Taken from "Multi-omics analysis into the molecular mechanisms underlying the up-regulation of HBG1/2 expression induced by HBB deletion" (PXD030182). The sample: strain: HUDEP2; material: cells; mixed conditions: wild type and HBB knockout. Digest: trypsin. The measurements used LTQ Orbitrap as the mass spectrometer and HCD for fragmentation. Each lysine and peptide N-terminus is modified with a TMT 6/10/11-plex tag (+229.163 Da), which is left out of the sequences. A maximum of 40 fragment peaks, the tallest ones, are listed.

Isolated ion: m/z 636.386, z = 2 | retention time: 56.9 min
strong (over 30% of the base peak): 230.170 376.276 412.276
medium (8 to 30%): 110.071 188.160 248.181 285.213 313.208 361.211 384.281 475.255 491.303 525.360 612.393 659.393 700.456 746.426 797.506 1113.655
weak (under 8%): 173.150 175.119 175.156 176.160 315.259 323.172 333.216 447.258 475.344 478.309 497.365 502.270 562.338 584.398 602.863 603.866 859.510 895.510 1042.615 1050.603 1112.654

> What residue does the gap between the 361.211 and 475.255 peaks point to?
With a residue mass of 114.043, asparagine (N) matches the gap of 114.044.

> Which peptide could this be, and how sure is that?
MNPPQVK
Reliability: good, 90%

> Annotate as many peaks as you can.
230.17 tag ion, 376.28 y1, 797.51 y5, 475.26 b2, 700.46 y4, 361.21 b1, 333.22 a1, 475.34 y2, 447.26 a2, 323.17 internal PPQ

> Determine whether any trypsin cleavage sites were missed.
Zero.

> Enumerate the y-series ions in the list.
y1, y2, y4 and y5.